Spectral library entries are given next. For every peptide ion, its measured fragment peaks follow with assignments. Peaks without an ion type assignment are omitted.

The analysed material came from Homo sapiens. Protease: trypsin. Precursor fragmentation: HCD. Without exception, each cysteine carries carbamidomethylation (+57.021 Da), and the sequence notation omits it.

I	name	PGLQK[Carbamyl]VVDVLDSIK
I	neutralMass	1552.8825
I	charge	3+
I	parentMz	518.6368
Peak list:
(127.09,77) a2
(129.10,46) y1-H2O
(130.09,28) y1-NH3
(147.11,45) y1
(155.08,17) b2
(173.13,13) int SI-CO
(185.17,67) int VL-CO
(187.11,37) int VD-CO
(201.12,13) int SI
(213.16,16) int VL
(215.10,28) int VD
(229.12,8) int LD
(260.20,17) y2
(268.17,16) b3
(298.14,13) int LDS-H2O
(314.17,13) int VVD
(316.15,13) int LDS
(328.19,8) int DVL
(347.23,37) y3
(396.22,58) b4
(413.25,47) int LQK[Carbamyl]
(462.26,37) y4
(550.30,65) b5-NH3
(567.32,50) b5
(575.34,56) y5
(649.37,31) b6-NH3
(666.39,35) b6
(674.41,37) y6
(789.44,100) y7
(888.50,46) y8
Confidence in the match: 0.95